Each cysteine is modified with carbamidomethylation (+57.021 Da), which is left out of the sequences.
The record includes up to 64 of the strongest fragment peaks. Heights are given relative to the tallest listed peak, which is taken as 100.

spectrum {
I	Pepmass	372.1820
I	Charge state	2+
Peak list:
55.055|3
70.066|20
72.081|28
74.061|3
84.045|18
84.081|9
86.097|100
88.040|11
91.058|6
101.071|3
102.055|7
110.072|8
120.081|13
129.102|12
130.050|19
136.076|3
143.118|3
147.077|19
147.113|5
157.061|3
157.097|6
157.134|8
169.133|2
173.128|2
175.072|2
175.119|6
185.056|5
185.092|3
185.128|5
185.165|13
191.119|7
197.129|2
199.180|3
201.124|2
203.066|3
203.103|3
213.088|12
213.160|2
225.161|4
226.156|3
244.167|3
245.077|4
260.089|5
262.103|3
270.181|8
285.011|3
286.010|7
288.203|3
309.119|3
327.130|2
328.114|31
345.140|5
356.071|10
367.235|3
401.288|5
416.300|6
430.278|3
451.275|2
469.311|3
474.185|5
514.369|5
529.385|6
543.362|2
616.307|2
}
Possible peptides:
#1 VGLPDDQ - high, 90%
Modified residues: none | Molecular formula: C31H50N8O13 | Monoisotopic mass: 742.3497 Da | Precursor mass error: -0.4 ppm | Bond coverage: 5 of 6 | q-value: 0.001 | Specificity: one end was not made by the enzyme | Order not shown by the fragments: V1-G2
What each peak is:
70.066: immonium P
72.081: immonium V
84.045: immonium Q-NH3
86.097: immonium L/I
88.040: immonium D
101.071: immonium Q
129.102: a2
130.050: y1-NH3
147.077: y1
157.097: b2
185.092: int(PD-CO)
213.088: int(PD)
245.077: y2-NH3
262.103: y2
270.181: b3
328.114: int(PDD)
367.235: b4
474.185: y4

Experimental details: Organism of origin: Verticillium dahliae JR2. Mycelia grown 2 days in simulated xylem medium in light; GFP-trap pull-down; chloroform-methanol extraction; trypsin digestion with RapiGest; StageTip cleanup; LC-MS/MS on Q Exactive HF (HCD); MaxQuant/Perseus label-free analysis. Protease: trypsin. The spectra were recorded on Q Exactive HF. Fragments with a clear isotope pattern were recalculated as singly charged ions.